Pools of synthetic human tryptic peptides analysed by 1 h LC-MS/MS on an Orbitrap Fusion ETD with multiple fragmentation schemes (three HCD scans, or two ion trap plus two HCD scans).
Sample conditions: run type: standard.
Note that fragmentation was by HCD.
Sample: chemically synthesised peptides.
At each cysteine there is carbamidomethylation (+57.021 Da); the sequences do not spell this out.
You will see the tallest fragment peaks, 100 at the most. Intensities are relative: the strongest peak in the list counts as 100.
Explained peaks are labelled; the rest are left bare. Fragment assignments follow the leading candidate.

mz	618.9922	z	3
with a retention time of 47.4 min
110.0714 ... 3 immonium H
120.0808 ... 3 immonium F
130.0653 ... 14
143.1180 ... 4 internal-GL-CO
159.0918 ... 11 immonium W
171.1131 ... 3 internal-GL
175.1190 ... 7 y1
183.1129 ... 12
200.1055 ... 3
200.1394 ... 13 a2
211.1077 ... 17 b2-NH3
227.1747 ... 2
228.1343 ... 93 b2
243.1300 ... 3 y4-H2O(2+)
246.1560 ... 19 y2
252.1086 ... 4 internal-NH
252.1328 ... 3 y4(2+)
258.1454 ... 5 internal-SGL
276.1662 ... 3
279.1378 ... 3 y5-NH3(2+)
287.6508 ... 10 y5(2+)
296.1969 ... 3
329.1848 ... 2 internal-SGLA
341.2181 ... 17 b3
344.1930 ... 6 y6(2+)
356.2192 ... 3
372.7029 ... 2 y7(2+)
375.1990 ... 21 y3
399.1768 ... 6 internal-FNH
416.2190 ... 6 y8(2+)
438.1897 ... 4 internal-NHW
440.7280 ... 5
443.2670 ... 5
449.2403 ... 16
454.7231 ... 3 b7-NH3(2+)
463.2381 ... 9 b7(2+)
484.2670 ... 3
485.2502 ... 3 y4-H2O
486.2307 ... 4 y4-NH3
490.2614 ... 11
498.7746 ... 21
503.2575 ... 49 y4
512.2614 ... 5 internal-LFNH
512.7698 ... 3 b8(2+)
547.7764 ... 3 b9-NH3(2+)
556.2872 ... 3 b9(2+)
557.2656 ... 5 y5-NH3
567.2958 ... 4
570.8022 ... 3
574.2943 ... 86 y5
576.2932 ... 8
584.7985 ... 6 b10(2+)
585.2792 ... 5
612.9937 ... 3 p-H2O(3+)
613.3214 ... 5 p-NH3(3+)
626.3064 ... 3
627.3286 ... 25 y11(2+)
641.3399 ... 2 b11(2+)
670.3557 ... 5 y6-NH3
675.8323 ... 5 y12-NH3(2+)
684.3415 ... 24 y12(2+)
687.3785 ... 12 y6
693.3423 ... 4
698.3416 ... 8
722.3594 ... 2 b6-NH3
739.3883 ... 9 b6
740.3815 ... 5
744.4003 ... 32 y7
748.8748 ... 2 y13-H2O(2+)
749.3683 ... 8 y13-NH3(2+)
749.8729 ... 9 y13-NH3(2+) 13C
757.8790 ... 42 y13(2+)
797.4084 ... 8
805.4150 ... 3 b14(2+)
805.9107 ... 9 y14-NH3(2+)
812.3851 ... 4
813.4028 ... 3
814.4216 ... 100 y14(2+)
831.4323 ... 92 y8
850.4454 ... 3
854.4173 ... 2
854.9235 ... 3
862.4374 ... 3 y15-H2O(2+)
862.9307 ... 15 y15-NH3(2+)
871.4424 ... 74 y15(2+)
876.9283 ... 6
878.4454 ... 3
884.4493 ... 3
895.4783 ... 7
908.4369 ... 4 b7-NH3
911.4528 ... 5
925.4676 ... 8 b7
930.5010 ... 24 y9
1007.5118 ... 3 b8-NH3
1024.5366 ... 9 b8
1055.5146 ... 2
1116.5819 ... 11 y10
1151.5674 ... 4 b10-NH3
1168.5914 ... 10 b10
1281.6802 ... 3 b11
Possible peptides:
1. INLFNHWVSGLAQEAR (confidence 0.99)
Molecular formula: C84H127N25O23; Calculated mass: 1853.9537 Da; Mass error: +0.6 ppm; Intensity explained: 84%; Precursor neutral mass: 1853.955 Da